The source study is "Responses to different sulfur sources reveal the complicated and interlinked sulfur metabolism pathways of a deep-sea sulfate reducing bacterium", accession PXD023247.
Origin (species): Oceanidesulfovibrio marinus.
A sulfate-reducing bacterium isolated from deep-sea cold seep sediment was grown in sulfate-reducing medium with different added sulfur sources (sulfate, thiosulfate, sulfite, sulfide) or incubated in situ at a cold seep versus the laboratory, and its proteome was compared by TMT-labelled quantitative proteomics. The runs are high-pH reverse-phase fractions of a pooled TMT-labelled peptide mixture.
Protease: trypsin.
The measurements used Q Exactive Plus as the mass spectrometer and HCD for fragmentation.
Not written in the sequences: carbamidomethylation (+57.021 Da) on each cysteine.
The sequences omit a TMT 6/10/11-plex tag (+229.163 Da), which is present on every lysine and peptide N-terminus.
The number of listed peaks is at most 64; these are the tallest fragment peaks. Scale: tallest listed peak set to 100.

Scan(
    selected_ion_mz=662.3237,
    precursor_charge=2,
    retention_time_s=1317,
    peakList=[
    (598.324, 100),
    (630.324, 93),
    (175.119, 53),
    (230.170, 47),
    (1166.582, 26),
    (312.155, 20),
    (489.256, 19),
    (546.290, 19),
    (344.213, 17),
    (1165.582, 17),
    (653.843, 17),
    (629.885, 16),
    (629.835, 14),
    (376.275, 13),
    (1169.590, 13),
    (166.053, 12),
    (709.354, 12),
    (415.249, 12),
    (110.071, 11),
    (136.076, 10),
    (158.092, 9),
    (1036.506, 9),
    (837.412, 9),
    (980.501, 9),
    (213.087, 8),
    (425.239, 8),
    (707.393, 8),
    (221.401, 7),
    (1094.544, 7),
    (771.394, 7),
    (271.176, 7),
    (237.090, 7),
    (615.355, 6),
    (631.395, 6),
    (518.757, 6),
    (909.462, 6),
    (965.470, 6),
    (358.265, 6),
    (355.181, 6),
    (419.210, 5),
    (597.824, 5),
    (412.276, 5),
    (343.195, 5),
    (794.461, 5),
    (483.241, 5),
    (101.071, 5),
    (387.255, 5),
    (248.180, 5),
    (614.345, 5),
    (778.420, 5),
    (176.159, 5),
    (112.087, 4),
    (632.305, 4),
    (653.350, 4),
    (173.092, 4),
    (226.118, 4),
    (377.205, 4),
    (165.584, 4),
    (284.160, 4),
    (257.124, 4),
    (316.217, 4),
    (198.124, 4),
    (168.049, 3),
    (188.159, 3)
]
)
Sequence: M[Oxidation]VPM[Oxidation]DWQR, probable
Formula: C54[13C]4H91N14[15N]O16S2
Monoisotopic mass: 1322.6314 Da
Mass error: +1.1 ppm
Bond coverage: 3 of 7
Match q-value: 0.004
From protein: Cytidine deaminase (DQK91_14575, A0A6P1ZG99)
Protein's organism: Oceanidesulfovibrio marinus
Observed mass: 1322.633 Da
Residues the ladder does not order: V2-D5, W6-Q7
Peak annotations: p-64(2+) at 630.32, y(1) at 175.12, cleaved tag at 230.17, y(3) at 489.26, y(1)-17 at 158.09, b(5)-64 at 771.39, b(2)-64 at 412.28, imm. Q at 101.07, imm. R-17 at 112.09, b(1) at 377.21
Probable co-eluting peptide: NAMYQQALR (2+, m/z 662.36): b(2) at 415.25, b(3) at 546.29, y(5) at 615.36, b(4) at 709.35, y(6) at 778.42, b(5) at 837.41, y(7) at 909.46, b(6) at 965.47, y(8) at 980.50, b(7) at 1036.51